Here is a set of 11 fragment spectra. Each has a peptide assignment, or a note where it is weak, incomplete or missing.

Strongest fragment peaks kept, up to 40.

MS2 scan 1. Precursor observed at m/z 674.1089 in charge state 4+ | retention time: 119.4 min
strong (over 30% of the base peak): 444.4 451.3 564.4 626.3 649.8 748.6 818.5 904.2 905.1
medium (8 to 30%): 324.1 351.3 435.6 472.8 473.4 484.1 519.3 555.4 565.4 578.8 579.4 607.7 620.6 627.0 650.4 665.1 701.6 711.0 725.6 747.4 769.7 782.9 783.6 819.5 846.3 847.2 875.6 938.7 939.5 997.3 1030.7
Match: (tmtpro)-VDIDAPDVDVH(cam)GPDWHLK(tmtpro) [50%]; (tmtpro)-VDIDAPDVDVHGPD(cam)WHLK(tmtpro) [15%]; (tmtpro)-VDIDAPDVD(cam)VHGPDWHLK(tmtpro) [5%]
Localization is not certain.
Interpreted peaks (first sequence):
351.3 → y3++
444.4 → y4++
451.3 → y1
484.1 → y9+++
519.3 → b2
555.4 → y11+++
564.4 → y2
565.4 → y2 13C
578.8 → y7++
626.3 → y13+++
649.8 → y14+++
701.6 → y3
711.0 → b16+++
725.6 → y9++
747.4 → b4
748.6 → b17+++
769.7 → b11++
782.9 → y10++
818.5 → b5
819.5 → b5 13C
904.2 → b14++
938.7 → y13++
997.3 → b15++
1030.7 → b7

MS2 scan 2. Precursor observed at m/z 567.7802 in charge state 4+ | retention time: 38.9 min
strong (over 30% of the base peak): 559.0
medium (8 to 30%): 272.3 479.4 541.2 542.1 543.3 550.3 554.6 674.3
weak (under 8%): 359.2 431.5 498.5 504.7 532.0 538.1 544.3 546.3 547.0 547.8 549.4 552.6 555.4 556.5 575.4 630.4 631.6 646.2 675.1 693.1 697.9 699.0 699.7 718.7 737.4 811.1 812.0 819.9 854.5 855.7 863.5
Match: not identified

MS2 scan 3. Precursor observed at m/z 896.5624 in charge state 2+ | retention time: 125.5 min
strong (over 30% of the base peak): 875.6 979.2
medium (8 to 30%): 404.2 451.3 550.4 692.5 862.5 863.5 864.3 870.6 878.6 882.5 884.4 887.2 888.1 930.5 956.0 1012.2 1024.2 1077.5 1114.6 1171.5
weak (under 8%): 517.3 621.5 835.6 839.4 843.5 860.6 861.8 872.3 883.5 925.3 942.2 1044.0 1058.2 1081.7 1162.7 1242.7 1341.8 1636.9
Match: (tmtpro)-VLIANN(deam)GIAAVK(tmtpro) [95%]
Theoretical neutral mass: 1791.1115 Da
Interpreted peaks:
404.2 → b1
451.3 → y1
517.3 → b2
550.4 → y2
621.5 → y3
692.5 → y4
862.5 → y6
930.5 → b6
1162.7 → y9
1242.7 → b10
1341.8 → b11

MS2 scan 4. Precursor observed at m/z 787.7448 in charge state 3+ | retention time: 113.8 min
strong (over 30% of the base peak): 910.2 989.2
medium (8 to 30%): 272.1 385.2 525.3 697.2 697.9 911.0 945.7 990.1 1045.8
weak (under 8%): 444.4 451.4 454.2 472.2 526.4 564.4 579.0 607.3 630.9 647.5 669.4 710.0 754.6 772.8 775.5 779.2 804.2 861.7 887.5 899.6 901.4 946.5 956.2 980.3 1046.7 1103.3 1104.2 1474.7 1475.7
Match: VDINTPDVDVHGPDWHLK(tmtpro) [99%]
Theoretical neutral mass: 2360.2085 Da | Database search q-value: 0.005 | Taxon: Homo sapiens
Interpreted peaks:
272.1 → b5++
444.4 → y4++
451.4 → y1
525.3 → b5-H2O
526.4 → b5-H2O 13C
564.4 → y2
579.0 → y7++
607.3 → y13+++
647.5 → y8++
697.2 → y9++
754.6 → y10++
804.2 → y11++
861.7 → y12++
887.5 → y4
899.6 → b16++
910.2 → y13++
956.2 → b17++
1474.7 → b14
1475.7 → b14 13C

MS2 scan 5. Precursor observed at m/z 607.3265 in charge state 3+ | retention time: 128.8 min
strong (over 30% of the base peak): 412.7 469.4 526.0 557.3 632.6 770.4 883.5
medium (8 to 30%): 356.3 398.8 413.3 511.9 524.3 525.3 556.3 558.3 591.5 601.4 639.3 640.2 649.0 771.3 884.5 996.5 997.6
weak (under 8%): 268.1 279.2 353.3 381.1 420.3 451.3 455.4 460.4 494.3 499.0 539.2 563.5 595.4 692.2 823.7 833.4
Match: (tmtpro)-N(deam)HPGLLLMDTTFR [98%]
Theoretical neutral mass: 1818.9623 Da | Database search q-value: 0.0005 | Taxon: Homo sapiens
Interpreted peaks:
279.2 → b2++
356.3 → b4++
412.7 → b5++
420.3 → b1
460.4 → b6-H2O++
469.4 → b6++
499.0 → y8++
524.3 → y4
526.0 → b7++
539.2 → b2-H2O
557.3 → b2
558.3 → b2 13C
591.5 → b8++
601.4 → parent-H2O+++
632.6 → y11++
639.3 → y5
640.2 → y5 13C
649.0 → b9++
770.4 → y6
771.3 → y6 13C
823.7 → b12++
883.5 → y7
884.5 → y7 13C
996.5 → y8
997.6 → y8 13C

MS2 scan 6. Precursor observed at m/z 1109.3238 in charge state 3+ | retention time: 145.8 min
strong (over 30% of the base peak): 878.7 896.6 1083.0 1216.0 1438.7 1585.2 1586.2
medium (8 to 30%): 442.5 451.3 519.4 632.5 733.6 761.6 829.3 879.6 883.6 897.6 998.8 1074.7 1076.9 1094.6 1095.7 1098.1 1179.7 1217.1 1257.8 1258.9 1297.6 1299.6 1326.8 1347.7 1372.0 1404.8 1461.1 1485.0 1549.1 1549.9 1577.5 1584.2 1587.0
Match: (tmtpro)-TIITYPWFQNSSVILFLN(deam)K(tmtpro)K(tmtpro) [98%]
Theoretical neutral mass: 3324.9308 Da
Interpreted peaks:
442.5 → y2++
451.3 → y1
519.4 → b2
632.5 → b3
733.6 → b4
878.7 → b5-H2O
879.6 → b5-H2O 13C
883.6 → y2
896.6 → b5
897.6 → b5 13C
998.8 → y3
1179.7 → b7
1216.0 → y15++
1258.9 → y5
1297.6 → y16++
1326.8 → b8
1347.7 → y17++
1372.0 → y6
1404.8 → y18++
1438.7 → b19++
1461.1 → y19++
1485.0 → y7
1584.2 → y8

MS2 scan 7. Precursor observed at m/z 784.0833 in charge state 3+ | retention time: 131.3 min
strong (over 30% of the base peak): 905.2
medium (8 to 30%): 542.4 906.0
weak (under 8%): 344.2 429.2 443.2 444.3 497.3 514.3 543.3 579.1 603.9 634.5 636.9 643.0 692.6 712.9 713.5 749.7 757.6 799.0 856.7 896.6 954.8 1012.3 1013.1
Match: VDIDVPDVNVQGPDWHLK(tmtpro) [99%]
Theoretical neutral mass: 2349.2290 Da | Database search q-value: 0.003 | Taxon: Homo sapiens
Interpreted peaks:
443.2 → b4
444.3 → b4 13C
514.3 → a5
542.4 → b5
543.3 → b5 13C
579.1 → y7++
603.9 → y13+++
636.9 → y14+++
712.9 → y16+++
749.7 → y10++
905.2 → y13++
954.8 → y14++
1012.3 → y15++

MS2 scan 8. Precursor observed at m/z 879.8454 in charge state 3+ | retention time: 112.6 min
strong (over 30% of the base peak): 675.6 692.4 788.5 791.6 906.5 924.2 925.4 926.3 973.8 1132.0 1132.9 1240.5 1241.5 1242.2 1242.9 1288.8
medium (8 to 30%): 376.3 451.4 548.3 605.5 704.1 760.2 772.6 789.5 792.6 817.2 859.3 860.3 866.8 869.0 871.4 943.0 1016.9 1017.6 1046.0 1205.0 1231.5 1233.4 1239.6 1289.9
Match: no confident match

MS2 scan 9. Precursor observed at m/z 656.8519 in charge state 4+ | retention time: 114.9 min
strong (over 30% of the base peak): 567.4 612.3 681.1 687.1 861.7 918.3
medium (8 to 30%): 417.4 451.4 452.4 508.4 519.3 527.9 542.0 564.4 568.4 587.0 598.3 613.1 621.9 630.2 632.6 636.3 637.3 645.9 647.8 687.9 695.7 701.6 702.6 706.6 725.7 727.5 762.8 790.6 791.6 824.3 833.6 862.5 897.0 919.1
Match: (tmtpro)-VDISAPDVDVHGPDW(ox)HLK(tmtpro) [65%]; (tmtpro)-VDISAPDVDVHGPDWH(ox)LK(tmtpro) [5%]
Localization is not certain.
Interpreted peaks (first sequence):
451.4 → y1
519.3 → b2
564.4 → y2
587.0 → y7++
612.3 → y13+++
632.6 → b3
701.6 → y3
762.8 → y10++
790.6 → b5
791.6 → b5 13C
861.7 → b14++
918.3 → y13++

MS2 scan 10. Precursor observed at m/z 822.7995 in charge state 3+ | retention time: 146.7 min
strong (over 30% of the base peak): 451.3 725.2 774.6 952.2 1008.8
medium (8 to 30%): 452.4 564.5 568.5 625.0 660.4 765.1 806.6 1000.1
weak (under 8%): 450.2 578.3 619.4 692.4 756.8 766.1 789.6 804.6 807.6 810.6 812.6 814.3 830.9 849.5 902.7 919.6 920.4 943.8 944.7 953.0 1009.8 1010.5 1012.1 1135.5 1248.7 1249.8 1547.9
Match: (tmtpro)-SVQN(deam)DSQAIAEVLNQLK(tmtpro) [85%]; (tmtpro)-SVQ(deam)NDSQAIAEVLNQLK(tmtpro) [5%]
Localization is not certain.
Theoretical neutral mass: 2465.3623 Da | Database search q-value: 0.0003 | Taxon: Homo sapiens
Interpreted peaks (first sequence):
451.3 → y1
452.4 → y1 13C
564.5 → y2
568.5 → b8++
619.4 → b3
625.0 → b9++
660.4 → b10++
692.4 → y3
725.2 → b11++
774.6 → b12++
789.6 → y4-NH3
806.6 → y4
807.6 → y4 13C
830.9 → b13++
849.5 → b5
919.6 → y5
920.4 → y5 13C
952.2 → b15++
1008.8 → b16++
1135.5 → b8
1248.7 → b9
1249.8 → b9 13C
1547.9 → b12

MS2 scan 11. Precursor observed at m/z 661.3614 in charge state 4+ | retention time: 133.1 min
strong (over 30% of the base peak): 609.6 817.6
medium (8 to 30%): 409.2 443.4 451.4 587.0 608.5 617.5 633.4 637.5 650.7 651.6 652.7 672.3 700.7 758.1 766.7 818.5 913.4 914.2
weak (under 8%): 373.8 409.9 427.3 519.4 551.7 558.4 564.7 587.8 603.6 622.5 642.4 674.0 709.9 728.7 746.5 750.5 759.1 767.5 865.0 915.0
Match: (tmtpro)-VDINAPDVDVQGPDW(ox)HLK(tmtpro) [50%]; (tmtpro)-VDINAPDVDVQGPDWH(ox)LK(tmtpro) [15%]; (tmtpro)-VDINAPDVDVQGP(ox)DWHLK(tmtpro) [10%]
Localization is not certain.
Interpreted peaks (first sequence):
451.4 → y1
519.4 → b2
558.4 → y6++
587.0 → y7++
609.6 → y13+++
622.5 → b9++
633.4 → y14+++
672.3 → b10++
700.7 → y9++
746.5 → b4
758.1 → y10++
817.6 → b5
818.5 → b5 13C
865.0 → y12++
913.4 → y13++

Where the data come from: The sample derives from Homo sapiens. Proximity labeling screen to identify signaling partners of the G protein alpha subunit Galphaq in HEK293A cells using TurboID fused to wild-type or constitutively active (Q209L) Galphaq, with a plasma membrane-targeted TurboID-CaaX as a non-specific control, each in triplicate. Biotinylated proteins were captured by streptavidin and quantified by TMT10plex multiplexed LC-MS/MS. Recorded for this sample: strain: HEK293A; material: cells; extract: streptavidin pulldown of biotinylated proteins; multiplexed conditions: Galphaq(Q209L)-TurboID, Galphaq(wild type)-TurboID, TurboID-CaaX control. Cleaved with trypsin. The fragmentation method was CID, and the measurements were made on Orbitrap Fusion. Fragment masses are of low resolution, good to about 0.5 m/z.